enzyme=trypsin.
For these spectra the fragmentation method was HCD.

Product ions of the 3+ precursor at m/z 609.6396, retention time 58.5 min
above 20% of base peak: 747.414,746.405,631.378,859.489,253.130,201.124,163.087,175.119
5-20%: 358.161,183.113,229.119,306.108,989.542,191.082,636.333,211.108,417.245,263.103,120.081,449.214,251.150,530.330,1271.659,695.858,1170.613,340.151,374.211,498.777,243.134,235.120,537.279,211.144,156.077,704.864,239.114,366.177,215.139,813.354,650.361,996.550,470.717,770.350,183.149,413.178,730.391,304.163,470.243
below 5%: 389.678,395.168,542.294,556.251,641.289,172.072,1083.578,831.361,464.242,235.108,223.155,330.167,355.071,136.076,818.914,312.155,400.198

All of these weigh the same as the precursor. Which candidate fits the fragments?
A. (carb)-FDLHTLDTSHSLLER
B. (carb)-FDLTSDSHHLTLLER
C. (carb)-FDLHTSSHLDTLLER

Selected: C, (carb)-FDLHTSSHLDTLLER.

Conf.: high
Assignments: y1 = 175.119, y2 = 304.163, y3 = 417.245, y4 = 530.330, y5 = 631.378, y6 = 746.405, y7 = 859.489, y8 = 996.550, y8^2 = 498.777, y9 = 1083.578, y9^2 = 542.294, y10 = 1170.613, y11 = 1271.659, y11^2 = 636.333, y12^2 = 704.864, y12^3 = 470.243, y14^2 = 818.914, b1 = 191.082, b2 = 306.108, b4 = 556.251, b7 = 831.361, y12-H2O^2 = 695.858, b7-H2O = 813.354, a1 = 163.087, int. DL-CO = 201.124, int. TL = 215.139, int. LH-CO = 223.155, int. DL = 229.119, int. HT = 239.114, int. LE = 243.134, int. LH = 251.150, int. LDT-H2O = 312.155, int. LDT = 330.167, int. DLH = 366.177, int. HTSS = 413.178, imm F = 120.081